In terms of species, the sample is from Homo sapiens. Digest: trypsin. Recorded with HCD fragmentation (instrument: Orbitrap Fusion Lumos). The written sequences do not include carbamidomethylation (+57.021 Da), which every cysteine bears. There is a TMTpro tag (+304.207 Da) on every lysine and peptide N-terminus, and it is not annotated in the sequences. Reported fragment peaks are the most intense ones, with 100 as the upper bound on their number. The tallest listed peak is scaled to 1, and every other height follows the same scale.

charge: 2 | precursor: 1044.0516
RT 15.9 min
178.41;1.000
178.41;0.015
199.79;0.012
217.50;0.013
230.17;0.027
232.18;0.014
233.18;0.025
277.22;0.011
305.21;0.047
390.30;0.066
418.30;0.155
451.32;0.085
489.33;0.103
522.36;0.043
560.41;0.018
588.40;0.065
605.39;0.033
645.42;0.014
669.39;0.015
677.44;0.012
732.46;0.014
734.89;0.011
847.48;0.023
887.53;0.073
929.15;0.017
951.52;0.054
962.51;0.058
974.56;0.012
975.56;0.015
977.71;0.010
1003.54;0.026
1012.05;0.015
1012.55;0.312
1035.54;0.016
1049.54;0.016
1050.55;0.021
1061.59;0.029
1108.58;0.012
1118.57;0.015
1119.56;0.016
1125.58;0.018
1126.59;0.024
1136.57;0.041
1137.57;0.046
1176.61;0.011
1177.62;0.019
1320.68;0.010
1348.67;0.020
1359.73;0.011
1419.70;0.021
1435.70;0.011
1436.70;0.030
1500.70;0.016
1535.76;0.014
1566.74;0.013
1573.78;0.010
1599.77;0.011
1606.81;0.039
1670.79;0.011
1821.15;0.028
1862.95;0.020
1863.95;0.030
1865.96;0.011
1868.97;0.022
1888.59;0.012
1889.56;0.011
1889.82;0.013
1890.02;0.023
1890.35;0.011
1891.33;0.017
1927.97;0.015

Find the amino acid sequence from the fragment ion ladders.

Precursor m/z 1044.0516, charge 2+, neutral mass 2086.089 Da.

Series: y; read from: C-terminus; start: water plus a proton (19.018):
y1 451.32: +432.30 = K(+304.21)
y2 522.36: +71.04 = A
y3 669.39: +147.03 = M(+15.99)
y? 951.52: +282.13 = unidentified residues
y? 1125.58: +174.06 = perhaps S + S
Subtracting the last y ion from MH+: 961.52 = unidentified residues

b ions read from the N-terminal end; the starting point is a proton (1.007):
b1 418.30: +417.29 = L/I with the terminal +304.21
b2 489.33: +71.03 = A
b3 588.40: +99.07 = V
b4 645.42: +57.02 = G
b5 732.46: +87.04 = S
b6 847.48: +115.02 = D
b7 962.51: +115.03 = D
b8 1049.54: +87.03 = S
b9 1136.57: +87.03 = S

Sequence with mass gaps: LAVGSDDSS[gap 282.13]M[+15.9949]AK. Any L could be I.

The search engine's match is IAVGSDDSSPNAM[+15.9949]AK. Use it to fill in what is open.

- PNA: calculated 282.133, observed 282.13
Whole peptide: calculated 2086.086 Da, measured 2086.089.

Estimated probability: 99%
Identified fragments:
305.21 → cleaved tag
390.30 → a1
418.30 → b1
451.32 → y1
489.33 → b2
522.36 → y2
560.41 → a3
588.40 → b3
605.39 → y3-CH4SO
645.42 → b4
669.39 → y3
732.46 → b5
847.48 → b6
887.53 → y6-CH4SO
951.52 → y6
962.51 → b7
974.56 → y7-CH4SO
975.56 → y7-CH4SO+i
1012.05 → parent-CH4SO^2
1035.54 → parent-NH3^2
1049.54 → b8
1050.55 → b8+i
1061.59 → y8-CH4SO
1108.58 → a9
1118.57 → b9-H2O
1125.58 → y8
1126.59 → y8+i
1136.57 → b9
1137.57 → b9+i
1176.61 → y9-CH4SO
1435.70 → y12-CH4SO